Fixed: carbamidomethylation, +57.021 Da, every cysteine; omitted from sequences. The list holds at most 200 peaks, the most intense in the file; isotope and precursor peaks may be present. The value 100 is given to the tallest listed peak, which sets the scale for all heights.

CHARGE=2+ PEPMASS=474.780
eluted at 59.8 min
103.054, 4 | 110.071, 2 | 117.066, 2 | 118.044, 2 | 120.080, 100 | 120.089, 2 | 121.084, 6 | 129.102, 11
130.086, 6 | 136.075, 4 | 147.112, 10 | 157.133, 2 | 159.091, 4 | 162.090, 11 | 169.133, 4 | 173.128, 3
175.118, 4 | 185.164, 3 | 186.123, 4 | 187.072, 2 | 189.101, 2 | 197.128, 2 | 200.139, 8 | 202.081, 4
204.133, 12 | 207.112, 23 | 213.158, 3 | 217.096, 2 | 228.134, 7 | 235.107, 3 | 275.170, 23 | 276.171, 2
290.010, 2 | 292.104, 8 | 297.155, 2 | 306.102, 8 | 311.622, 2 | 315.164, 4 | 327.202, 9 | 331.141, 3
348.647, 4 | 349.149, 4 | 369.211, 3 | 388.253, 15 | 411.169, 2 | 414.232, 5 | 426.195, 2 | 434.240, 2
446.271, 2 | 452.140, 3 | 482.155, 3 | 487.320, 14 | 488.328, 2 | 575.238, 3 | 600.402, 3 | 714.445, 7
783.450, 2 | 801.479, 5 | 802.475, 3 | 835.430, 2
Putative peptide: FSNIVIAGK
Estimated confidence: very strong, 99%
Modified residues: none
Elemental formula: C44H73N11O12
Intensity explained: 75%
Precursor neutral mass: 947.545 Da
Residues the ladder does not order: none
Fragment matches: 147.112 [y1+], 204.133 [y2+], 275.170 [y3+], 388.253 [y4+], 487.320 [y5+], 600.402 [y6+], 714.445 [y7+], 801.479 [y8+], 235.107 [b2+], 349.149 [b3+], 129.102 [y1-H2O+], 130.086 [y1-NH3+], 186.123 [y2-H2O+], 217.096 [b2-H2O+], 331.141 [b3-H2O+], 207.112 [a2+], 185.164 [internal-IV-CO], 200.139 [internal-NI-CO], 202.081 [internal-SN], 213.158 [internal-IV], 228.134 [internal-NI], 297.155 [internal-SNI-H2O], 315.164 [internal-SNI], 327.202 [internal-NIV], 414.232 [internal-SNIV], 120.080 [imm(F)], 121.084 [imm(F) isotope], 276.171 [y3+ isotope], 488.328 [y5+ isotope], 802.475 [y8+ isotope]

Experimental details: Digestion was done with trypsin. How were the spectra acquired? On Q Exactive, using HCD.